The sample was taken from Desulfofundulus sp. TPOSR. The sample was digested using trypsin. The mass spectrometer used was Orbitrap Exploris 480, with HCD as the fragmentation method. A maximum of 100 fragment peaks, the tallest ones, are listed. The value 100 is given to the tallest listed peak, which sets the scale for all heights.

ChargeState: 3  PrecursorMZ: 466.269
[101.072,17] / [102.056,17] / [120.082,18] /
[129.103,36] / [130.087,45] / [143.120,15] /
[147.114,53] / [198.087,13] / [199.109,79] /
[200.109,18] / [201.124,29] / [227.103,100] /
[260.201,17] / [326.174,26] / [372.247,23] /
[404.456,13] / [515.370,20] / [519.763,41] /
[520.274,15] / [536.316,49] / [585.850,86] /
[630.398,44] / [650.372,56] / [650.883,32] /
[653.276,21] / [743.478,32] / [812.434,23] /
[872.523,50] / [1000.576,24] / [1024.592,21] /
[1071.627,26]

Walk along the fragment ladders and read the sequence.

The precursor's neutral mass is 1395.785 Da, given m/z 466.269 and charge 3+.

y ladder from the C-terminus, baseline water + proton = 19.018:
y1 147.114: +128.096 = K
y2 260.201: +113.087 = L/I
y4 515.370: +255.169 = possibly R + V (order not shown)
y5 630.398: +115.028 = D
y6 743.478: +113.080 = L/I
y7 872.523: +129.045 = E
y8 1000.576: +128.053 = Q
y9 1071.627: +71.051 = A
The gap from the last y ion to the whole peptide (MH+) is 325.17, which corresponds to a gap, not read here

Stepping through the b ions from the N-terminus, beginning from a proton (1.007):
b2 227.103: +226.096 = possibly E + P (order not shown)
b3 326.174: +99.071 = V

Partial sequence: (226.096 Da)VAQELD(255.169 Da)LK. L stands for leucine or isoleucine, which have the same mass.

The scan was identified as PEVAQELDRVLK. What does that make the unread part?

226.096: PE, 226.095 by calculation
255.169: RV, 255.170 by calculation
Whole peptide: calculated 1395.772 Da, measured 1395.785.

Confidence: almost certain
Matched peaks: y1 147.114; y2 260.201; y4 515.370; y5 630.398; y6 743.478; y6++ 372.247; y7 872.523; y8 1000.576; y9 1071.627; y9++ 536.316; y10++ 585.850; y11++ 650.372; b2 227.103; b3 326.174; b9++ 519.763; y1-H2O 129.103; y1-NH3 130.087; a2 199.109; immonium Q 101.072; immonium E 102.056